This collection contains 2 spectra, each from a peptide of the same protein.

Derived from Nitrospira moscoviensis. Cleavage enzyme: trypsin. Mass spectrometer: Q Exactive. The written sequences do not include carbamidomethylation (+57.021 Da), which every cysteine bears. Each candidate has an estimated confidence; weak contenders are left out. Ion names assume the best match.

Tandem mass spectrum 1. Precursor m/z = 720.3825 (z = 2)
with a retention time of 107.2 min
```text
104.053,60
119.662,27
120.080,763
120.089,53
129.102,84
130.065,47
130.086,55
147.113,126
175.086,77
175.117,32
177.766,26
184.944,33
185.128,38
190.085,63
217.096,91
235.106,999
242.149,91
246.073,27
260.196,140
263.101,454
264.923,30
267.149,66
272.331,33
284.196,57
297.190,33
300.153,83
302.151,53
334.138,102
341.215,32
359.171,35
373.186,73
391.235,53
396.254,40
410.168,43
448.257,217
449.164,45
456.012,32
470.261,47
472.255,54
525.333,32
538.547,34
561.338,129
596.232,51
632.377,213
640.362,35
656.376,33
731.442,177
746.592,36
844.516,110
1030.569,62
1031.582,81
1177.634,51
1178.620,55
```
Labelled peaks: 147.113 -> y1; 260.196 -> y2; 391.235 -> y3; 448.257 -> y4; 561.338 -> y5; 632.377 -> y6; 731.442 -> y7; 263.101 -> b2; 410.168 -> b3; 596.232 -> b5; 129.102 -> y1-H2O; 130.086 -> y1-NH3; 235.106 -> a2; 185.128 -> internal AL; 242.149 -> internal ALG; 284.196 -> internal ALV; 300.153 -> internal DAL; 302.151 -> internal LGM; 334.138 -> internal FDA; 341.215 -> internal VALG; 373.186 -> internal ALGM; 104.053 -> Imm-M; 120.080 -> Imm-F
Sequence: DFFDALVALGMLK - very strong, 99%

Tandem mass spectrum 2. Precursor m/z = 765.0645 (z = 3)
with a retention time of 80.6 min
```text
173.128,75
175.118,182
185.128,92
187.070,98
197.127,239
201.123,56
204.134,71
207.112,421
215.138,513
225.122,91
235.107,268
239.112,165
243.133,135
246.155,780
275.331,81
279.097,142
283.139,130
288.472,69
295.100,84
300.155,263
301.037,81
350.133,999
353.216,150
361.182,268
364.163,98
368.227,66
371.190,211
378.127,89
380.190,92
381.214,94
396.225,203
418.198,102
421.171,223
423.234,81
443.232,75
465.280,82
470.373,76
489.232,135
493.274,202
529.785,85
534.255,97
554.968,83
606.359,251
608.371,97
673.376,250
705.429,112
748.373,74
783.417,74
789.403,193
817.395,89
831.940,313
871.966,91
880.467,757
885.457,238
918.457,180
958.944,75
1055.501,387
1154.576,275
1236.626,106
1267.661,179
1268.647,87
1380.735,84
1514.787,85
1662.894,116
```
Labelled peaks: 175.118 -> y1; 246.155 -> y2; 361.182 -> y3; 789.403 -> y7; 918.457 -> y8; 1055.501 -> y9; 1154.576 -> y10; 1267.661 -> y11; 1380.735 -> y12; 783.417 -> y15++; 831.940 -> y16++; 880.467 -> y17++; 235.107 -> b2; 350.133 -> b3; 421.171 -> b4; 534.255 -> b5; 207.112 -> a2; 173.128 -> internal SL-CO; 185.128 -> internal AL; 187.070 -> internal DA; 201.123 -> internal SL; 279.097 -> internal YD; 283.139 -> internal PGGA; 380.190 -> internal PPGGA; 396.225 -> internal PGGAL; 493.274 -> internal PPGGAL
Sequence: AYDALPPGGALIVHESLIDDAR - very strong, 99%
Looks chimeric with: EIGVMPEHPGPPPENNQGFFPDHLFTR/4 at m/z 765.62, with 243.133 -> b2; 300.155 -> b3; 423.234 -> y3; 673.376 -> y5; 885.457 -> y7

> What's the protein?
Tetracenomycin polyketide synthesis 8-O-methyl transferase TcmO (tcmO, A0A0K2GC41).

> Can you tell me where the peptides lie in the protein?
DFFDALVALGMLK (59-71), AYDALPPGGALIVHESLIDDAR (260-281).

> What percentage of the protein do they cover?
That is 35 of 337 residues, so 10%.